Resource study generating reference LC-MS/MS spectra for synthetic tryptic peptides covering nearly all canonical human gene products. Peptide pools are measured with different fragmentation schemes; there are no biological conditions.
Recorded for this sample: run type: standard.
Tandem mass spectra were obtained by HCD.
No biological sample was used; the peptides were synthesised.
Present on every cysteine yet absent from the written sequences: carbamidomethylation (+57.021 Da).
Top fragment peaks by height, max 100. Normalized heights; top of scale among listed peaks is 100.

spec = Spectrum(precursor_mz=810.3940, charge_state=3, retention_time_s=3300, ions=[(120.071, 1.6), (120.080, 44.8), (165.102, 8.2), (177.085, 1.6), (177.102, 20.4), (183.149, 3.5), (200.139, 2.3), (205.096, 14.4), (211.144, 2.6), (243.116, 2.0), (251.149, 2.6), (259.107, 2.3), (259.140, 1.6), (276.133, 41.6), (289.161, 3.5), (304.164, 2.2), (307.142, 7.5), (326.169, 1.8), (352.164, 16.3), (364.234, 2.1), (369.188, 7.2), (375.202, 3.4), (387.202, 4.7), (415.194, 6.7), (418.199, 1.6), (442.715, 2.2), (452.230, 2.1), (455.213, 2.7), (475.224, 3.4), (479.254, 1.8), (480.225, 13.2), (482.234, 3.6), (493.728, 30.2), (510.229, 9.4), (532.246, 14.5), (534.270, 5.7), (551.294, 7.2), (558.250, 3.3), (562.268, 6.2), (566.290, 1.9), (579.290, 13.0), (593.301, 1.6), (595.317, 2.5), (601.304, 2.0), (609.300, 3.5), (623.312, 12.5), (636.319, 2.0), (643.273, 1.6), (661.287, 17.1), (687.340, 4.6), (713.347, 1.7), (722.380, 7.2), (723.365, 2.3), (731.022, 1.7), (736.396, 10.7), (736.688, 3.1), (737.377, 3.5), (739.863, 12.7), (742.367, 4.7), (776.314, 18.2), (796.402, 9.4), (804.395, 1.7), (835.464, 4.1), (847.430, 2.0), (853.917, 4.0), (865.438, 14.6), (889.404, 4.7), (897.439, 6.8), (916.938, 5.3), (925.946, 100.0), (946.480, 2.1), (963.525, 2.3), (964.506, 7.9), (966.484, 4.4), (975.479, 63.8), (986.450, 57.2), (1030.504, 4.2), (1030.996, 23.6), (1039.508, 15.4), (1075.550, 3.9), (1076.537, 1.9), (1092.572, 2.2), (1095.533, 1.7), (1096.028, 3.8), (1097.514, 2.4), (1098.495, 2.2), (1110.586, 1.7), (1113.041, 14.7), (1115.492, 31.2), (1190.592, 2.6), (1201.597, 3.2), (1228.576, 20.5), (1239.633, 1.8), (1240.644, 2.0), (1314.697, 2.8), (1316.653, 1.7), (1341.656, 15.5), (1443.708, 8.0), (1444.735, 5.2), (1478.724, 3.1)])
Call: GFFQVGSDLHLIEPLDEGGEGGR
Confidence: 99%
Modifications: none
Formula: C107H161N29O36
Theoretical neutral mass: 2428.1659 Da
Precursor mass error: -2.4 ppm
Share of listed intensity explained: 77%
Residues whose order the peaks leave open: G1-F2, G21-R23
Peak annotations:
289.161,y3
418.199,y4
475.224,y5
532.246,y6
661.287,y7
776.314,y8
889.404,y9
986.450,y10
493.728,y10++
1115.492,y11
558.250,y11++
1228.576,y12
1341.656,y13
1478.724,y14
739.863,y14++
796.402,y15++
853.917,y16++
897.439,y17++
925.946,y18++
975.479,y19++
1039.508,y20++
1113.041,y21++
742.367,y21+++
205.096,b2
352.164,b3
480.225,b4
579.290,b5
1201.597,b11
601.304,b11++
643.273,y7-H2O
916.938,y18-H2O++
1030.504,y20-H2O++
1030.996,y20-NH3++
562.268,b5-NH3
177.102,a2
452.230,a4
551.294,a5
804.395,prec-H2O+++
183.149,PL-CO internal
211.144,PL internal
251.149,LH internal
276.133,FQ internal
326.169,PLD internal
364.234,LHL internal
375.202,FQV internal
455.213,EPLD internal
120.080,Imm-F